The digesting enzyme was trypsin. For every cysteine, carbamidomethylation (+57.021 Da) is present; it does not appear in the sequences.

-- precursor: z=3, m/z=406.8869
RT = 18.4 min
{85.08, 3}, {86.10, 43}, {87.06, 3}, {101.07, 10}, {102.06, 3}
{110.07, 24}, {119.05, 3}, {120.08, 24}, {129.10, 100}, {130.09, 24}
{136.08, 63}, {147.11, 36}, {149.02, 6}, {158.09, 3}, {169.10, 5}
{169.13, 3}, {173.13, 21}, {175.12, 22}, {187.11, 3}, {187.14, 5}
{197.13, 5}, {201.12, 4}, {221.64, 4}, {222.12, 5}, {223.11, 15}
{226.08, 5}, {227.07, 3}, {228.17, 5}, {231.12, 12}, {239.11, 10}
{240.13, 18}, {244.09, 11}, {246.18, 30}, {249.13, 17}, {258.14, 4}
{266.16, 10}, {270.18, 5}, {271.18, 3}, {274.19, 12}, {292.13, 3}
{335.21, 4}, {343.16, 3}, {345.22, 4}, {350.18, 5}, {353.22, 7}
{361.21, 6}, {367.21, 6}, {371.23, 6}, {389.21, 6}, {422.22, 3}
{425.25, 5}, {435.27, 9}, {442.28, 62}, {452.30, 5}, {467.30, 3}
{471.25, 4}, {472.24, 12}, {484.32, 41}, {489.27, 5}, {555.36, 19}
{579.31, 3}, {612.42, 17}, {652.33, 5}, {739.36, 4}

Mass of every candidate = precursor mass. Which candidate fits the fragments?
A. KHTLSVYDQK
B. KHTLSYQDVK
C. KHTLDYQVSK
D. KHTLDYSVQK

Select B (KHTLSYQDVK). The b and y ions that match come to 5 for A, 8 for B, 4 for C and 4 for D.

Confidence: 0.99
Annotation:
86.10 → imm L/I
101.07 → imm Q
110.07 → imm H
129.10 → y1-H2O
130.09 → y1-NH3
136.08 → imm Y
147.11 → y1
228.17 → y2-H2O
246.18 → y2
249.13 → b2-NH3
266.16 → b2
343.16 → int(QDV)
350.18 → b3-NH3
361.21 → y3
367.21 → b3
471.25 → y4-H2O
472.24 → y4-NH3
489.27 → y4
652.33 → y5
739.36 → y6